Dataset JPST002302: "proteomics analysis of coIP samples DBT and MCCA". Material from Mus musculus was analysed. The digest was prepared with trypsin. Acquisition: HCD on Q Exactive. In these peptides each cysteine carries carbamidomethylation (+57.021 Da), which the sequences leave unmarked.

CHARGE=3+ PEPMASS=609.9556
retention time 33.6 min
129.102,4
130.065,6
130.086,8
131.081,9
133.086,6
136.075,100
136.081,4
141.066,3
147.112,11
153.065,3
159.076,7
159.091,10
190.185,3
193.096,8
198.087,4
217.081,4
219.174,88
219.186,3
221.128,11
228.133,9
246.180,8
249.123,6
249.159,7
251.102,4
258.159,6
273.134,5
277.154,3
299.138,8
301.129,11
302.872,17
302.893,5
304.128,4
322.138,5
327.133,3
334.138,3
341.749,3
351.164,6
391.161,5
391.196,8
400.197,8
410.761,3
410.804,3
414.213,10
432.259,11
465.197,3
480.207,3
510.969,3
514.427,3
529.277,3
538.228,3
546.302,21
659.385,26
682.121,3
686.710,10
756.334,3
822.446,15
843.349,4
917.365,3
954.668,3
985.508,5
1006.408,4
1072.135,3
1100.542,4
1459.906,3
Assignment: ASGYTFTDYYINWVK (99%)
PTMs: none
Formula: C88H118N18O25
Bond coverage: 10 of 14
Observed mass: 1826.845 Da
Labelled peaks:
m/z 147.112: y1
m/z 246.180: y2
m/z 432.259: y3
m/z 546.302: y4
m/z 659.385: y5
m/z 822.446: y6
m/z 985.508: y7
m/z 1100.542: y8
m/z 159.076: b2
m/z 480.207: b5
m/z 843.349: b8
m/z 1006.408: b9
m/z 129.102: y1-H2O
m/z 130.086: y1-NH3
m/z 529.277: y4-NH3
m/z 141.066: b2-H2O
m/z 198.087: b3-H2O
m/z 131.081: a2
m/z 217.081: internal-TD
m/z 221.128: internal-TF-CO
m/z 228.133: internal-IN
m/z 249.123: internal-TF
m/z 249.159: internal-YI-CO
m/z 273.134: internal-NW-CO
m/z 277.154: internal-YI
m/z 299.138: internal-YY-CO
m/z 301.129: internal-NW
m/z 304.128: internal-GYT-H2O
m/z 322.138: internal-GYT
m/z 327.133: internal-YY
m/z 391.196: internal-YIN
m/z 400.197: internal-NWV
m/z 414.213: internal-INW
m/z 465.197: internal-TFTD
m/z 136.075: Imm-Y
m/z 159.091: Imm-W